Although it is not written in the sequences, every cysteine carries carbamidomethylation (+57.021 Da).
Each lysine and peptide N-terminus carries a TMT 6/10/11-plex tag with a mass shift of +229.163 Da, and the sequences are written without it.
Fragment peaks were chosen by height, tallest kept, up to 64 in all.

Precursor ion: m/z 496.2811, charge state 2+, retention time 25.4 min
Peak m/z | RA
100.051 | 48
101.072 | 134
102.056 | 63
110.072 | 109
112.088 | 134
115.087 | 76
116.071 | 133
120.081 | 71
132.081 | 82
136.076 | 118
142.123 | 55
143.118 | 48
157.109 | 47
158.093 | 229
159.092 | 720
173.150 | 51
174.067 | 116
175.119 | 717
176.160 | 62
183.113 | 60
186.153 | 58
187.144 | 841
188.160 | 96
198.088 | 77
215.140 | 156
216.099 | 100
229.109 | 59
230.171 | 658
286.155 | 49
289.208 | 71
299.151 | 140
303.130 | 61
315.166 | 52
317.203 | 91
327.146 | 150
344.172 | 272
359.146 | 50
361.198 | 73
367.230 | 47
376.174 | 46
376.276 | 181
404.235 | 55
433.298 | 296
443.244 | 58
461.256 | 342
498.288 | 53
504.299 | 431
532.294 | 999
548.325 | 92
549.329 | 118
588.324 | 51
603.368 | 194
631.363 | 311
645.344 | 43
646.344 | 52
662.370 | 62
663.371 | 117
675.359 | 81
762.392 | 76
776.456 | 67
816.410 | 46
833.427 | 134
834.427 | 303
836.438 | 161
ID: SSGAVWR
Reliability: very strong, 99%
Also possible: -
Calculated mass: 990.5450 Da
Mass error: +2.7 ppm
Matched intensity: 55%
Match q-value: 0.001
Protein match: Zinc-alpha-2-glycoprotein (Azgp1, Q64726)
Residues: 125-131
Protein's organism: Mus musculus
Observed mass: 990.548 Da
Order not shown by the fragments: none
Annotation: imm. R-NH3 at 112.088, y1-H2O at 157.109, y1-NH3 at 158.093, imm. W at 159.092, y1 at 175.119, internal SGA-H2O at 198.088, internal SGA at 216.099, cleaved tag at 230.171, y5-NH3 2+ at 286.155, a1 at 289.208, internal SGAV at 315.166, b1 at 317.203, y2-NH3 at 344.172, y2 at 361.198, b2 at 404.235, b3-H2O at 443.244, b3 at 461.256, a4 at 504.299, b4 at 532.294, y5 at 588.324, a5 at 603.368, b5 at 631.363, y6 at 675.359

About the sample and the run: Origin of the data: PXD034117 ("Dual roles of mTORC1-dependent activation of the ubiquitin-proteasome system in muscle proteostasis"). This one is from Mus musculus. Sample details: material: skeletal muscle. The proteins had been digested by trypsin. The instrument used was Q Exactive HF.